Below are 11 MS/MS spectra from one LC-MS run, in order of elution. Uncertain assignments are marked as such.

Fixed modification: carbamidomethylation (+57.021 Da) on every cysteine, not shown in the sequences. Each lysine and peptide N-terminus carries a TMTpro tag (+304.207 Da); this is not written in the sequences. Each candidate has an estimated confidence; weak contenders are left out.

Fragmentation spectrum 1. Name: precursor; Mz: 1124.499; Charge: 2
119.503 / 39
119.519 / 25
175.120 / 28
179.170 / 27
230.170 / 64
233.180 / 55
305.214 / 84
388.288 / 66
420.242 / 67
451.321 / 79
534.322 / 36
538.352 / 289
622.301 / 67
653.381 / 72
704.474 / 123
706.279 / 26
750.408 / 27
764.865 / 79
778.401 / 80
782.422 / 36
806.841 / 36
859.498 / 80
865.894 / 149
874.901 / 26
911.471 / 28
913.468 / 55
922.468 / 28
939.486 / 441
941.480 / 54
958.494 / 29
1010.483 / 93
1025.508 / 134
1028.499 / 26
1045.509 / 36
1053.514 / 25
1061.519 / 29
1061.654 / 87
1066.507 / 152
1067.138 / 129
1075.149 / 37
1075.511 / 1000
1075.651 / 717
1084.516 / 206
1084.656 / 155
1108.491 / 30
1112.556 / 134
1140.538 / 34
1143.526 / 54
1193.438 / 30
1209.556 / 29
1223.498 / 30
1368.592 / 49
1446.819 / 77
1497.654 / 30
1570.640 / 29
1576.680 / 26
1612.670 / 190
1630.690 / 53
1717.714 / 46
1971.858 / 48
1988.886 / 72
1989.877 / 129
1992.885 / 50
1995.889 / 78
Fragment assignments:
451.321 y1
538.352 y2
653.381 y3
782.422 y4
911.471 y5
1025.508 y6
1140.538 y7
420.242 b1
622.301 b3
778.401 b4
1223.498 b7
1209.556 y8-H3PO4
764.865 y10-H3PO4(2+)
865.894 y12-H3PO4(2+)
1010.483 b6-H3PO4
1368.592 b9-H3PO4
1497.654 b10-H3PO4
1612.670 b11-H3PO4
806.841 b11-H3PO4(2+)
750.408 a4
1075.511 precursor-H3PO4(2+)
305.214 tag ion
Proposed sequence: DSDRYS(+79.97)DNEEDSK
Match confidence: very high
Also possible: none
Mods: phosphorylation on S6; Bonds covered: 10 of 12; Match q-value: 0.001

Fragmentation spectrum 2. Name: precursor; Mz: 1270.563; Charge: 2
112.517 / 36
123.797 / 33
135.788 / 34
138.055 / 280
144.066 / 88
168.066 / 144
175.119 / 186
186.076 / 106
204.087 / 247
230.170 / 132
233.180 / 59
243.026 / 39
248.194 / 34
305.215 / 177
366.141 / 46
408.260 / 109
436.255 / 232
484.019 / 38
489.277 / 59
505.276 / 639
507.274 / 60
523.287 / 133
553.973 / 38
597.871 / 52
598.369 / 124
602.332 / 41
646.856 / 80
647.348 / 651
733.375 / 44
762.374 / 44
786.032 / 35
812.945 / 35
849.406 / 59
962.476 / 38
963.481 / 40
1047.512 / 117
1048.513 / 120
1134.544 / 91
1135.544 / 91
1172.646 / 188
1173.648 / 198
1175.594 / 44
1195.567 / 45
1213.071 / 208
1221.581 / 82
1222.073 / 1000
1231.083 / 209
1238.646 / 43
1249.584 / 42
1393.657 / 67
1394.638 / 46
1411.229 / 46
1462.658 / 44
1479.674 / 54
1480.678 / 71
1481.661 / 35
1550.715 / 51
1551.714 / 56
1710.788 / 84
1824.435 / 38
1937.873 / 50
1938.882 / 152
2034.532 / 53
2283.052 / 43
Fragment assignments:
175.119 y1
489.277 y4
647.348 y6
762.374 y7
849.406 y8
1047.512 y10
1134.544 y11
1479.674 y15
1550.715 y16
436.255 b1
505.276 b2-H3PO4
602.332 b3-H3PO4
733.375 b4-H3PO4
962.476 b7-H3PO4
1394.638 b12-H3PO4
408.260 a1
305.215 tag ion
963.481 b7-H3PO4 13C
1048.513 y10 13C
1135.544 y11 13C
1480.678 y15 13C
1551.714 y16 13C
Proposed sequence: MS(+79.97)PMGTASGSNSPTSDSASVQR isolated at M+1
Match confidence: high
Also possible: none
Mods: phosphorylation on S2; Bonds covered: 10 of 21

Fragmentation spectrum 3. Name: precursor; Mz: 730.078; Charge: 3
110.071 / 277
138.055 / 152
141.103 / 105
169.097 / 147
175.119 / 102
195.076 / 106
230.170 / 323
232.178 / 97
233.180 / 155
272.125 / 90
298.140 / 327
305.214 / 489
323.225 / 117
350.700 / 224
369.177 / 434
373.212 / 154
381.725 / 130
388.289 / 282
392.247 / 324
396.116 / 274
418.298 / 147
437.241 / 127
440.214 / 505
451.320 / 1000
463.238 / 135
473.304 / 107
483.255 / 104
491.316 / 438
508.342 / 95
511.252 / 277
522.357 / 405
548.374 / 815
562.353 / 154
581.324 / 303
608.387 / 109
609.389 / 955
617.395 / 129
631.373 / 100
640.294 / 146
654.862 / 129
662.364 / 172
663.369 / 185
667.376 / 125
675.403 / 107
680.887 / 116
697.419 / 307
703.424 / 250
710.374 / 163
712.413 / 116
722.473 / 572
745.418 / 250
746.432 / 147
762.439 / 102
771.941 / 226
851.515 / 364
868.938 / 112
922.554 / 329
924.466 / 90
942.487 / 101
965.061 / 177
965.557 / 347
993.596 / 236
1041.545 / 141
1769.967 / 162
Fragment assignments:
451.320 y1
548.374 y2
392.247 b1
667.376 b3
942.487 b6
617.395 y3-H3PO4
771.941 b9-H3PO4(2+)
697.419 precursor-H3PO4(3+)
305.214 tag ion
Proposed sequence: SFQSTSVKS(+79.97)PK
Match confidence: very high
Also possible: none
Mods: phosphorylation on S9; Bonds covered: 5 of 10; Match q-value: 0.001

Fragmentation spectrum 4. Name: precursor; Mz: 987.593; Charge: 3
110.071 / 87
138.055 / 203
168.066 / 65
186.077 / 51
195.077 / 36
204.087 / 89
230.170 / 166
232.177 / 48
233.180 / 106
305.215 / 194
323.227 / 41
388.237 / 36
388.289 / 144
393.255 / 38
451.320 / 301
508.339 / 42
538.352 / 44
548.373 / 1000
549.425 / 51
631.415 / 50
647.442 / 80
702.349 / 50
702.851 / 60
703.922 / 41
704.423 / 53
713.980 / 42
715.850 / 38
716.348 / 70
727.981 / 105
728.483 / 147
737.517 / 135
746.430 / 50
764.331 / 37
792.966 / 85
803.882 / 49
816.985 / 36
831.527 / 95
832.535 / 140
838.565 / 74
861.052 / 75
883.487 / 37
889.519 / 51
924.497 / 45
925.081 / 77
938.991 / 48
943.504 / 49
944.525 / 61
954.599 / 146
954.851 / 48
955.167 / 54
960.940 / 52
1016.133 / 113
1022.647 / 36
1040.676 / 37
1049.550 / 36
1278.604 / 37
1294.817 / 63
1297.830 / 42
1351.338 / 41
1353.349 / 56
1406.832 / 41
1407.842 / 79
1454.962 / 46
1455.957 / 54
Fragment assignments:
451.320 y1
548.373 y2
647.442 y3
831.527 y5
737.517 b1
838.565 b2
1022.647 b4
1454.962 b5
727.981 b5(2+)
1406.832 y11-H3PO4
703.922 y11-H3PO4(2+)
305.215 tag ion
704.423 y11-H3PO4(2+) 13C
728.483 b5(2+) 13C
832.535 y5 13C
1407.842 y11-H3PO4 13C
1455.957 b5 13C
Proposed sequence: KTPSKPPAQLS(+79.97)PSVPK isolated at M+2
Match confidence: high
Also possible: none
Mods: phosphorylation on S11; Bonds covered: 8 of 15; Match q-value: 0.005

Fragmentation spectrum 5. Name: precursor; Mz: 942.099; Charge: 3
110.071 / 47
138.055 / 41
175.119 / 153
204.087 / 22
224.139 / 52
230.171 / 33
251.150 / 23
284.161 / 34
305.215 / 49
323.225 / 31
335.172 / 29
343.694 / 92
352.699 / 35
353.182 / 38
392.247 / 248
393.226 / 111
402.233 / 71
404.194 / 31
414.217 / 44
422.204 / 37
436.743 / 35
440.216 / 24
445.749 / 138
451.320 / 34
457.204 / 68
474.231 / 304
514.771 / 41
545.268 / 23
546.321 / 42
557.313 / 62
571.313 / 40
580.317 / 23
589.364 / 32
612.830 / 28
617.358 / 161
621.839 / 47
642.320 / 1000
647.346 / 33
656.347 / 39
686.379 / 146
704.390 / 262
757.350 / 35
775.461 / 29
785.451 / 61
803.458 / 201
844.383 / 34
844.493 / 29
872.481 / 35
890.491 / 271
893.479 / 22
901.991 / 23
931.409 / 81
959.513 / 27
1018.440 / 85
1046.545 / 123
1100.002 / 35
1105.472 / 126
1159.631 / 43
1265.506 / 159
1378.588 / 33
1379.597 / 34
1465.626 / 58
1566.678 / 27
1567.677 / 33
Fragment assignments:
175.119 y1
474.231 y4
545.268 y5
642.320 y6
757.350 y7
844.383 y8
931.409 y9
1018.440 y10
1105.472 y11
1265.506 y12
1378.588 y13
1465.626 y14
1566.678 y15
392.247 b1
546.321 b3
617.358 b4
704.390 b5
803.458 b6
890.491 b7
457.204 y4-NH3
686.379 b5-H2O
785.451 b6-H2O
872.481 b7-H2O
959.513 b8-H2O
1046.545 b9-H3PO4
1159.631 b10-H3PO4
589.364 a4
775.461 a6
353.182 PAPS internal
305.215 tag ion
1379.597 y13 13C
1567.677 y15 13C
Proposed sequence: SPGASVSSS(+79.97)LTSLCSSSSDPAPSDR isolated at M+1
Match confidence: low
Also possible: SPGASVSS(+79.97)SLTSLCSSSSDPAPSDR isolated at M+1 (low)

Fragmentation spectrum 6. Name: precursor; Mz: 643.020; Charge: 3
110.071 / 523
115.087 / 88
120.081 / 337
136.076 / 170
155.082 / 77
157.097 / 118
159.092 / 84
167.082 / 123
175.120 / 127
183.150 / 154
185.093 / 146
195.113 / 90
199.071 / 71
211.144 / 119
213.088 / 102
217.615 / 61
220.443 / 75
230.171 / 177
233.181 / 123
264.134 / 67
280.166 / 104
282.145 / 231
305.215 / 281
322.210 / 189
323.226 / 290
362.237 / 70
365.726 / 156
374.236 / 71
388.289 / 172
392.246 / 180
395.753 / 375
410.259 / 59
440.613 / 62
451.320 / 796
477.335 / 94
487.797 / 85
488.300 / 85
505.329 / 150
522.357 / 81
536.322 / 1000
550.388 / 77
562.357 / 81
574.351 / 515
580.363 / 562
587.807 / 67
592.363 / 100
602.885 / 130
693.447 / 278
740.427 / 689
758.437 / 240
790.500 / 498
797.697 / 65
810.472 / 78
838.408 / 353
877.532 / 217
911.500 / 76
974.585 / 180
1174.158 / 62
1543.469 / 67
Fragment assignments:
451.320 y1
580.363 y2
693.447 y3
790.500 y4
395.753 y4(2+)
877.532 y5
974.585 y6
487.797 y6(2+)
536.322 y7(2+)
392.246 b1
505.329 b2
562.357 y2-H2O
574.351 b3-H3PO4
758.437 b5-H3PO4
838.408 b5-H2O
477.335 a2
157.097 PS-CO internal
167.082 PS-H2O internal
183.150 PL-CO internal
185.093 PS internal
195.113 PP internal
211.144 PL internal
264.134 PSP-H2O internal
282.145 PSP internal
305.215 tag ion
488.300 y6(2+) 13C
Proposed sequence: SLS(+79.97)PSPPSPLEK
Match confidence: moderate
Also possible: SLSPS(+79.97)PPSPLEK (very low)

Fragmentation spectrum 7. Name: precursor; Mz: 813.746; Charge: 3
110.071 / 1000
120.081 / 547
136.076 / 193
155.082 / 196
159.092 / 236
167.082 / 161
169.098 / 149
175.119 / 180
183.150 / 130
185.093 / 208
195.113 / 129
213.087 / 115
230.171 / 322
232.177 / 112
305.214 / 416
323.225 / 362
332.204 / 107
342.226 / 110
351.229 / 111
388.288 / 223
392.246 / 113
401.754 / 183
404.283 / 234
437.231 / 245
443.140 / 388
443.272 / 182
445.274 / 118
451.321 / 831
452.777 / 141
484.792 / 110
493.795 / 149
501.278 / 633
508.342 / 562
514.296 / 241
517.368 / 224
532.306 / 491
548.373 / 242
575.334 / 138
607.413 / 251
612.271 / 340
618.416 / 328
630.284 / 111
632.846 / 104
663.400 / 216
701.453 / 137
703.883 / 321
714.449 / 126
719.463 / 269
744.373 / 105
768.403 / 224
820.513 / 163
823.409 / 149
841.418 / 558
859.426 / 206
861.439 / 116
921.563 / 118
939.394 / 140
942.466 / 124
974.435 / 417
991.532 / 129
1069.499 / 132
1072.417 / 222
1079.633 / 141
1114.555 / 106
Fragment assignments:
175.119 y1
501.278 y5
939.394 y9
404.283 b1
517.368 b2
618.416 b3
719.463 b4
820.513 b5
921.563 b6
1079.633 b8
841.418 y9-H3PO4
942.466 y10-H3PO4
1114.555 y12-H3PO4
701.453 b4-H2O
120.081 Imm-F
305.214 tag ion
Proposed sequence: VLTTTTTGFTATPSSS(+79.97)PGTAR isolated at M+1
Match confidence: moderate
Also possible: VLTTTTTGFTATPSS(+79.97)SPGTAR isolated at M+1 (very low); VLTTTTTGFTATPS(+79.97)SSPGTAR isolated at M+1 (very low)

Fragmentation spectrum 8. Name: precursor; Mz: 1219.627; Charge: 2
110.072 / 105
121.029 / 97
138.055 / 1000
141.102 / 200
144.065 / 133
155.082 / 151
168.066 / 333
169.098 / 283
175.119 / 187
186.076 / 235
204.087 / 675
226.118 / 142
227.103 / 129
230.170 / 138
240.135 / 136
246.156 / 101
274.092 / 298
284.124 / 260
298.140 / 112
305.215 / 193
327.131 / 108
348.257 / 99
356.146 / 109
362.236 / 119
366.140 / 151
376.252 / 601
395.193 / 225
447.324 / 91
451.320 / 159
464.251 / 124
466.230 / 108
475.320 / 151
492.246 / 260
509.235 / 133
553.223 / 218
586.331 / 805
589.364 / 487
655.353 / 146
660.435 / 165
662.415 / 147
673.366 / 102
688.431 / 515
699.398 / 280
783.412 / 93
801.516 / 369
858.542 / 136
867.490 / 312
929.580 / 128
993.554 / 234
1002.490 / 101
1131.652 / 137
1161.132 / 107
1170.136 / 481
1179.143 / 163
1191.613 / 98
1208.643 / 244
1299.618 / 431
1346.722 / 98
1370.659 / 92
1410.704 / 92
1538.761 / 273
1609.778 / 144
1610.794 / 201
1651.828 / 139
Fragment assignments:
175.119 y1
586.331 y5
362.236 b1
475.320 b2
589.364 b3
688.431 b4
801.516 b5
858.542 b6
929.580 b7
1346.722 b11
655.353 y6-H3PO4
783.412 y7-H3PO4
993.554 y9-H3PO4
1208.643 y11-H3PO4
1410.704 y13-H3PO4
1538.761 y15-H3PO4
1651.828 y16-H3PO4
447.324 a2
660.435 a4
1170.136 precursor-H3PO4(2+)
305.215 tag ion
Proposed sequence: GLNVIGASDQSPLQS(+79.97)PSNLR isolated at M+1
Match confidence: very high
Also possible: none
Mods: phosphorylation on S15; Bonds covered: 10 of 19; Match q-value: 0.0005

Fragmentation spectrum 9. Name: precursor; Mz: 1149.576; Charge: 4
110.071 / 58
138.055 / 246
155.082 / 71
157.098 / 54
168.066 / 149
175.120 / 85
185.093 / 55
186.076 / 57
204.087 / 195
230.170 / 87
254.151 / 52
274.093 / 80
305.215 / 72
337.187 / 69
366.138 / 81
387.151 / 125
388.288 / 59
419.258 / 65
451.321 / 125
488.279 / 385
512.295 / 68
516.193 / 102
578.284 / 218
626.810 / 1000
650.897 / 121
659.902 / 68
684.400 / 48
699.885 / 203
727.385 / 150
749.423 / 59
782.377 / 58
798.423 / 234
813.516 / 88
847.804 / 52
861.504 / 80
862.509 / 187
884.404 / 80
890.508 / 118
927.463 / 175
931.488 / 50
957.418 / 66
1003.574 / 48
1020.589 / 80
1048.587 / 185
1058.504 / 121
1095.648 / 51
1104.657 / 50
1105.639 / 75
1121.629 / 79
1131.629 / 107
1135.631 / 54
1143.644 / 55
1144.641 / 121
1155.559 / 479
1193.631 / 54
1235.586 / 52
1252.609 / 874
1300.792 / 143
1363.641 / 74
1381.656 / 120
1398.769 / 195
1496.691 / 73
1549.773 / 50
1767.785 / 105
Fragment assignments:
175.120 y1
512.295 y4
727.385 y6
798.423 y7
927.463 y8
1058.504 y9
1155.559 y10
578.284 y10(2+)
1252.609 y11
626.810 y11(2+)
1381.656 y12
1496.691 y13
1767.785 y16
884.404 y16(2+)
419.258 b1
782.377 b4
1193.631 b15(2+)
1235.586 y11-NH3
1363.641 y12-H2O
488.279 b2-H3PO4
684.400 b4-H3PO4
1398.769 b7-H3PO4
699.885 b7-H3PO4(2+)
1144.641 b15-H3PO4(2+)
155.082 PG internal
157.098 GV internal
185.093 SP internal
254.151 PGV internal
387.151 PSSD internal
516.193 PSSDE internal
110.071 Imm-H
305.215 tag ion
Proposed sequence: NS(+79.97)PVTKT(+79.97)PPRDLPTIPGVTSPSSDEPPMEASQSHLR isolated at M+1
Match confidence: moderate
Also possible: NS(+79.97)PVT(+79.97)KTPPRDLPTIPGVTSPSSDEPPMEASQSHLR isolated at M+1 (very low); NS(+79.97)PVTKTPPRDLPTIPGVTS(+79.97)PSSDEPPMEASQSHLR isolated at M+1 (very low)

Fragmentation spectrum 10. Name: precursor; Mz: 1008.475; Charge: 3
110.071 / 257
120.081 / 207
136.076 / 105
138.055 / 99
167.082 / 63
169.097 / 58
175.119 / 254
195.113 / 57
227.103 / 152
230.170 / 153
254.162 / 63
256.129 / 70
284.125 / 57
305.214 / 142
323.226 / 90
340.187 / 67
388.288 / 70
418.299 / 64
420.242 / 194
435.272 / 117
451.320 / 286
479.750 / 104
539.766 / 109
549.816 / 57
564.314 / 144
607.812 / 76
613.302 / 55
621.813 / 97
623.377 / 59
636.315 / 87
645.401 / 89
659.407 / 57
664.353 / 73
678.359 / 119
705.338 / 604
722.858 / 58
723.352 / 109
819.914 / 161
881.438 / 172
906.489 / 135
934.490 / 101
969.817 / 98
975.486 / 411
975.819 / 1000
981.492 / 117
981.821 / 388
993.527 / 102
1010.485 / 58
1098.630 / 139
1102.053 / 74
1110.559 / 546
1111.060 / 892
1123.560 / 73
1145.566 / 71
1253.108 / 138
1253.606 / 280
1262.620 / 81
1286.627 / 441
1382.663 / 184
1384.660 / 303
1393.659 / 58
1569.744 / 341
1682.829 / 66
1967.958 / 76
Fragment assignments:
175.119 y1
435.272 y3
564.314 y4
881.438 y7
1010.485 y8
1123.560 y9
1286.627 y10
1569.744 y13
1682.829 y14
1110.559 y18(2+)
420.242 b1
636.315 b3
1102.053 y18-NH3(2+)
1253.108 y21-H3PO4(2+)
705.338 b4-H3PO4
479.750 b6-H3PO4(2+)
621.813 b8-H3PO4(2+)
678.359 b9-H3PO4(2+)
819.914 b12-H3PO4(2+)
975.486 precursor-H3PO4(3+)
169.097 PA internal
254.162 PR internal
284.125 PAD internal
110.071 Imm-H
120.081 Imm-F
136.076 Imm-Y
305.214 tag ion
975.819 precursor-H3PO4(3+) 13C
1111.060 y18(2+) 13C
1253.606 y21-H3PO4(2+) 13C
Proposed sequence: DSES(+79.97)PRHFIPADYLESTEEFIR isolated at M+1
Match confidence: very high
Also possible: none
Mods: phosphorylation on S4; Bonds covered: 12 of 21; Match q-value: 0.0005

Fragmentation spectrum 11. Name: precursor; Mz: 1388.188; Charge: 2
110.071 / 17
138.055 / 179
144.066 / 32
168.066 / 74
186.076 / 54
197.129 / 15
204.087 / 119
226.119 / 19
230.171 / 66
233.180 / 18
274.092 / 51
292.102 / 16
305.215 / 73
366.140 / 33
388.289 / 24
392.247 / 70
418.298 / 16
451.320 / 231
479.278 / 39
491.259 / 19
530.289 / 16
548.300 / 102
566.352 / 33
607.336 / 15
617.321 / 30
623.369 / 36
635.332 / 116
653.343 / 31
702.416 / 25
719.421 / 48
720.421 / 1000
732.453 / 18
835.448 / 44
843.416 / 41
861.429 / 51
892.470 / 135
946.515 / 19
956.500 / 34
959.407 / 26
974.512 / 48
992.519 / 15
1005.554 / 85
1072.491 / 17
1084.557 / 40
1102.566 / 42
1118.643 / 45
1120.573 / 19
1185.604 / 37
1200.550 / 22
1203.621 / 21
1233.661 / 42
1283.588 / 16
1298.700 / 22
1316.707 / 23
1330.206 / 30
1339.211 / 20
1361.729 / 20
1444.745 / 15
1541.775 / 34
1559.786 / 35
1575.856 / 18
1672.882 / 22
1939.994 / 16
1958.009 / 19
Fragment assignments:
451.320 y1
566.352 y2
623.369 y3
720.421 y4
835.448 y5
892.470 y6
1005.554 y7
1118.643 y8
1233.661 y9
1361.729 y10
1575.856 y12
392.247 b1
479.278 b2
959.407 b6
1072.491 b7
1200.550 b8
702.416 y4-H2O
548.300 b3-H2O
635.332 b4-H3PO4
861.429 b6-H3PO4
974.512 b7-H3PO4
1102.566 b8-H3PO4
1203.621 b9-H3PO4
1283.588 b9-H2O
1316.707 b10-H3PO4
1559.786 b12-H3PO4
1672.882 b13-H3PO4
1958.009 b16-H3PO4
1339.211 precursor-H3PO4(2+)
305.215 tag ion
Proposed sequence: SSSS(+79.97)PELQTLQDILGDPGDK
Match confidence: low
Also possible: SSS(+79.97)SPELQTLQDILGDPGDK (very low)

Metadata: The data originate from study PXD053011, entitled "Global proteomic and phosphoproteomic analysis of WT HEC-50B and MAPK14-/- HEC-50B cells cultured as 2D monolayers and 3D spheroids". Taxon: Homo sapiens. CSK lysis, reduction/alkylation, LysC/trypsin digestion, TMTpro 16plex labelling, pooling, high pH reversed-phase fractionation, Fe-NTA phosphopeptide enrichment; nanoLC on Aurora C18, 100 min gradient, Orbitrap Exploris 480 turboTMTpro, HCD. Sample conditions: strain: HEC-50B; material: cells; time: 12 days culture; extract: phosphopeptides (Fe-NTA enrichment); mixed conditions: wild type and MAPK14 knockout, 2D monolayer and 3D spheroid; fraction: 3. Proteins were proteolysed with trypsin. Precursors were fragmented using HCD; instrument: Orbitrap Exploris 480.